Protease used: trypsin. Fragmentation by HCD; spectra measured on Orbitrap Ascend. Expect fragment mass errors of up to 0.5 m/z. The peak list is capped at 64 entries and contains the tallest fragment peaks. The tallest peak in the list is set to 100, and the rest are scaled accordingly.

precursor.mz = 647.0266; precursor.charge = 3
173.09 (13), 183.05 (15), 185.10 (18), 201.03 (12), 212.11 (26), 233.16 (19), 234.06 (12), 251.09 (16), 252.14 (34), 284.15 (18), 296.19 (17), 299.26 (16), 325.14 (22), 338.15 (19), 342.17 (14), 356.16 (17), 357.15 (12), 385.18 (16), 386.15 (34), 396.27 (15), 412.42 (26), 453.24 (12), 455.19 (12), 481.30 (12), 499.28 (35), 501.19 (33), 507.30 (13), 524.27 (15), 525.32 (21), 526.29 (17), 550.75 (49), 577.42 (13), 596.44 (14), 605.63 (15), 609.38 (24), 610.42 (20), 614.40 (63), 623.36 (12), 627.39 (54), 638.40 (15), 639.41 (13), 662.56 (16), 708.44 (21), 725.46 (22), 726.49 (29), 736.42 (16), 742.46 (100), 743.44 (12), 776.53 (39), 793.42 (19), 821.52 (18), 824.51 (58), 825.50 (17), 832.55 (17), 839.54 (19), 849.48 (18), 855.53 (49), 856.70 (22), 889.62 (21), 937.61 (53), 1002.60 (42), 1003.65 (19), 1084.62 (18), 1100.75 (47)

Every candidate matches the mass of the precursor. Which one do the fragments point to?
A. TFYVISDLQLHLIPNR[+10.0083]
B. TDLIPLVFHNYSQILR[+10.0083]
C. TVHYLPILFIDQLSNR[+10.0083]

C.

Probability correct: 99%
Annotation: 173.09 -> a2 | 185.10 -> y1 | 251.09 -> b4++ | 299.26 -> y2 | 338.15 -> b3 | 356.16 -> b6++ | 386.15 -> y3 | 481.30 -> y4-H2O | 499.28 -> y4 | 609.38 -> y5-H2O | 614.40 -> b5 | 627.39 -> y5 | 742.46 -> y6 | 743.44 -> y6 M+1 | 824.51 -> b7 | 825.50 -> b7 M+1 | 855.53 -> y7 | 856.70 -> y7 M+1 | 937.61 -> b8 | 1002.60 -> y8 | 1003.65 -> y8 M+1 | 1084.62 -> b9